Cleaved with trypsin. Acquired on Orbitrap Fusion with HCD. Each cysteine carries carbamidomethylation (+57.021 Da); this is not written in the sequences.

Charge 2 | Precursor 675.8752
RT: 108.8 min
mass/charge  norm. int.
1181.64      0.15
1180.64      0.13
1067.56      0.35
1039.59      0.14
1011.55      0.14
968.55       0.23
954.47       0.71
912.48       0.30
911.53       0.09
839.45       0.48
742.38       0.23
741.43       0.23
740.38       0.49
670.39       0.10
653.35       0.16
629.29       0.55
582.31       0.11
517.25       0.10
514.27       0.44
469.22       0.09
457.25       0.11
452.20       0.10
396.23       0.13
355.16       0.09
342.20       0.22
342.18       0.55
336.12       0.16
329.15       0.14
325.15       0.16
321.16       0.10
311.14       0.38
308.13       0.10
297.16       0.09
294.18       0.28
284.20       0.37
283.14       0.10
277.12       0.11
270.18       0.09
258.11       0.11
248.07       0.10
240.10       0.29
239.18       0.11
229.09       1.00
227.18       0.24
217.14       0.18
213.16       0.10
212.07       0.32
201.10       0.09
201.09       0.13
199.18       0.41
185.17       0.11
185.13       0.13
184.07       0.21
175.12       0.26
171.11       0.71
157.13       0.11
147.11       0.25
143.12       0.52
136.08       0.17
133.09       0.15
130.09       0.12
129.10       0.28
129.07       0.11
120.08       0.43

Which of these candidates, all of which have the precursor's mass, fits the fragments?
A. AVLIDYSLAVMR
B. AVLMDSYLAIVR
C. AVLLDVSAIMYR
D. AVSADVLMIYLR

C, which is AVLLDVSAIMYR. Series b and y, matched ions: 7 for A, 5 for B, 11 for C and 3 for D.

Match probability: 0.99
Fragment ions:
136.08,imm. Y
143.12,a2
171.11,b2
175.12,y1
284.20,b3
321.16,y2-NH3
342.20,int LLD
452.20,y3-NH3
469.22,y3
582.31,y4
653.35,y5
740.38,y6
839.45,y7
954.47,y8
1067.56,y9
1180.64,y10
1181.64,y10 M+1